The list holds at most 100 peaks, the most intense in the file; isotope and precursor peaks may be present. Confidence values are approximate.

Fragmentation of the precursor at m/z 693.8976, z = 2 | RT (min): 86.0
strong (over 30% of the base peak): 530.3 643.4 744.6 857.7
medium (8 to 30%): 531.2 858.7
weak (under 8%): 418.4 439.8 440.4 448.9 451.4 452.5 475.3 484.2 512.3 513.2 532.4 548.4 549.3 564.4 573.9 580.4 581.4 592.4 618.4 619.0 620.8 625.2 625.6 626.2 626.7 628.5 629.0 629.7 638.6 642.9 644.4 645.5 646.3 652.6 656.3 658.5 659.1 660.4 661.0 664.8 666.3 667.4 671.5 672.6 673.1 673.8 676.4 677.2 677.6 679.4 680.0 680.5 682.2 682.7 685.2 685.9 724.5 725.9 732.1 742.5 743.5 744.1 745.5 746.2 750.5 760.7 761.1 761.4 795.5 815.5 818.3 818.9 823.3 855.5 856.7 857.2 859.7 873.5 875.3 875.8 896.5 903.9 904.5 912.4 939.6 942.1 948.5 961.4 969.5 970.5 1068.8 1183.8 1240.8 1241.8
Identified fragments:
* 857.7 = b6
* 530.3 = y5
* 744.6 = b5
* 643.4 = y6
* 858.7 = b6 13C
* 531.2 = y5 13C
* 645.5 = b4
* 512.3 = y5-H2O
* 742.5 = y7
* 644.4 = y6 13C
* 745.5 = b5 13C
* 1183.8 = b9
* 743.5 = y7 13C
* 646.3 = b4 13C
Possible sequences:
#1 [TMTpro]-LGGIVLPNDGQ	near certain, 99%
PTMs: a TMTpro tag on the N-terminus
Molecular formula: C55[13C]7H104N14[15N]2O19
Monoisotopic mass: 1385.7839 Da
Error: -2.4 ppm
Matched intensity: 79%
Bonds covered: 4 of 10
From protein: Integrin beta-1 (ITGB1, P05556)
Protein's organism: Homo sapiens
Measured neutral mass: 1385.781 Da

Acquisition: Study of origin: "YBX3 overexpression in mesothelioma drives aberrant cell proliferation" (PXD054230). The material is from Homo sapiens. Experimental condition: material: cultured cells; extract: OOPS interface (RNA-bound proteins); mixed conditions: mesothelioma patient-derived cell lines 7T, 8T, 13T and healthy primary control cells. The digestion used trypsin. Instrument: Orbitrap Fusion Lumos; fragmentation: CID. MS2 resolution: low (0.5 m/z tolerance).